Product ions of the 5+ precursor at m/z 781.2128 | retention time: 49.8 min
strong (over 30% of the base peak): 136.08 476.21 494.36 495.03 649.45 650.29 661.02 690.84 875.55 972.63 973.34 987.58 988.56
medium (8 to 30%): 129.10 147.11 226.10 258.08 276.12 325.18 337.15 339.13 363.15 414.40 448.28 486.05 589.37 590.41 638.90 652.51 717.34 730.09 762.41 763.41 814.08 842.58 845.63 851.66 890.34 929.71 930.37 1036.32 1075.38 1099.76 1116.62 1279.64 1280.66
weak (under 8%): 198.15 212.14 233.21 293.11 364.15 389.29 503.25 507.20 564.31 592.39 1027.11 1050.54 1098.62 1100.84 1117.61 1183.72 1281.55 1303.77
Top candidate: (pyro)-QNHILKQPALGHPGQRPDKEPNLAYEPQLPYIEK
Chance of being right: 99%
Elemental formula: C177H273N49O51; Calculated mass: 3901.0275 Da; Intensity explained: 67%; Backbone bonds with an ion: 20 of 33; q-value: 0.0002; Species: Mus musculus; Residues whose order the peaks leave open: Q1-N2, Q7-A9, P13-K19, E20-N22, P27-Q28, P30-Y31
Peak annotations:
129.10  y1-H2O
136.08  immonium Y
147.11  y1
198.15  a2
226.10  b2
258.08  y2-H2O
276.12  y2
325.18  y5^2
363.15  b3
364.15  b3 M+1
389.29  y3
448.28  a4
476.21  b4
494.36  y8^2
507.20  b9^2
564.31  b10^2
589.37  b5
590.41  b5 M+1
592.39  b11^2
649.45  y5
661.02  b12^2
717.34  b6
762.41  y6
763.41  y6 M+1
814.08  b22^3
845.63  b7 or b23-H2O^3
851.66  b23^3
875.55  b24^3
929.71  b25^3
972.63  b26^3
987.58  y8
988.56  y8 M+1
1050.54  b19^2
1116.62  y9
1117.61  y9 M+1
1183.72  b11
1279.64  y10
1280.66  y10 M+1

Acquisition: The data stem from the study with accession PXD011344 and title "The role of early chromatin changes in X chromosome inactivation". Biological source: Mus musculus. Experimental condition: strain: TX1072 female embryonic stem cell line or derived clone; material: embryonic stem cell nuclear extract; extract: anti-FLAG immunoprecipitation, on-bead digest. Cleavage enzyme: trypsin. The mass spectrometer used was Orbitrap Fusion, with HCD as the fragmentation method. The fragment scans are low resolution (about ±0.5 m/z).